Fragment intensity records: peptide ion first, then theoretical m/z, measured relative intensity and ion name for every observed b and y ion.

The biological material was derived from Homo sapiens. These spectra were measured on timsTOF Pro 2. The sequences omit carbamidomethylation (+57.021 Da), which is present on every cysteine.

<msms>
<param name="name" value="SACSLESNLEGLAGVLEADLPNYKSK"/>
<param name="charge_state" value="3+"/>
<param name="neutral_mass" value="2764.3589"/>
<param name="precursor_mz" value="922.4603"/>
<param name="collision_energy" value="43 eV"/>
<Mz>406.139 902.478 425.245 648.266 1164.589 1304.152 1016.042 1059.557 234.145 849.483 837.957 1488.700 717.385 959.020 582.798 639.340 639.346 1180.621 519.223 736.399 319.107 1035.547 1433.763 1124.079 1277.674 1091.467 1224.137 1504.801</Mz>
<h>1.000 0.942 0.913 0.839 0.825 0.788 0.774 0.723 0.701 0.642 0.635 0.613 0.584 0.555 0.518 0.518 0.504 0.489 0.460 0.402 0.365 0.358 0.358 0.292 0.292 0.277 0.248 0.153</h>
<ann>"b4" "y17^2" "y7^2" "b6" "y10" "y24^2" "y19^2" "y20^2" "y2" "y7" "y16^2" "b15" "y13^2" "y18^2" "y10^2" "y11^2" "y5" "y22^2" "b5" "y6" "b3" "y9" "y13" "y21^2" "y11" "b10" "y23^2" "y14"</ann>
</msms>

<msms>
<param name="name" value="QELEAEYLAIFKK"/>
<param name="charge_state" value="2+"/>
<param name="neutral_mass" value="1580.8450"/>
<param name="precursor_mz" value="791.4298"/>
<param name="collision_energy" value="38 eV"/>
<Mz>1082.625 422.276 882.545 606.397 500.235 719.481 371.193 1324.751 535.360 1211.667 1011.587 1160.583 571.272 976.462 258.108</Mz>
<h>1.000 0.968 0.897 0.857 0.786 0.762 0.722 0.675 0.635 0.476 0.460 0.437 0.428 0.413 0.151</h>
<ann>"y9" "y3" "y7" "y5" "b4" "y6" "b3" "y11" "y4" "y10" "y8" "b10" "b5" "b8" "b2"</ann>
</msms>

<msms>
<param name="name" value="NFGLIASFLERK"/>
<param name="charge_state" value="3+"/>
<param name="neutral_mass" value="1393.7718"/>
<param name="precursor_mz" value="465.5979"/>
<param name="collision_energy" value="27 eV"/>
<Mz>850.478 545.341 390.224 779.441 346.708 640.872 482.285 262.119 692.409 432.257 319.140 963.562 425.743 567.338 1076.646</Mz>
<h>1.000 0.934 0.646 0.613 0.588 0.461 0.428 0.412 0.407 0.403 0.395 0.337 0.304 0.119 0.037</h>
<ann>"y7" "y4" "y6^2" "y6" "y5^2" "y11^2" "y8^2" "b2" "y5" "y3" "b3" "y8" "y7^2" "y10^2" "y9"</ann>
</msms>

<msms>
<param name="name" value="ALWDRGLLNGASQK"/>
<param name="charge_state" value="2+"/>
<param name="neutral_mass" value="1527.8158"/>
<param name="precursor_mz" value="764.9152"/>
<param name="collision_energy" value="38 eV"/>
<Mz>1254.659 604.305 887.495 1096.590 717.389 362.203 699.357 1167.627 1158.623 490.262 433.241 486.235 812.441 1039.568 1344.702 925.525 1382.718</Mz>
<h>1.000 0.849 0.801 0.781 0.706 0.658 0.658 0.651 0.589 0.548 0.514 0.493 0.349 0.349 0.308 0.301 0.089</h>
<ann>"b12" "y6" "y9" "b10" "y7" "y3" "b6" "b11" "y11" "y5" "y4" "b4" "b7" "b9" "y12" "b8" "b13"</ann>
</msms>

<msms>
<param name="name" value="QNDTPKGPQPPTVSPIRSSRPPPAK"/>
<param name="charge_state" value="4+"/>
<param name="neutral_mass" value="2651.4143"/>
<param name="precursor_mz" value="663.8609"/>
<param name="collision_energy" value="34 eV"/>
<Mz>412.255 843.986 795.460 509.308 985.053 483.736 908.015 1097.626 839.473 696.410 665.409 966.464 646.875</Mz>
<h>1.000 0.893 0.814 0.750 0.700 0.671 0.643 0.628 0.607 0.600 0.557 0.521 0.293</h>
<ann>"y4" "y16^2" "y15^2" "y5" "y19^2" "b9^2" "y17^2" "y21^2" "y8" "y13^2" "y6" "b9" "y12^2"</ann>
</msms>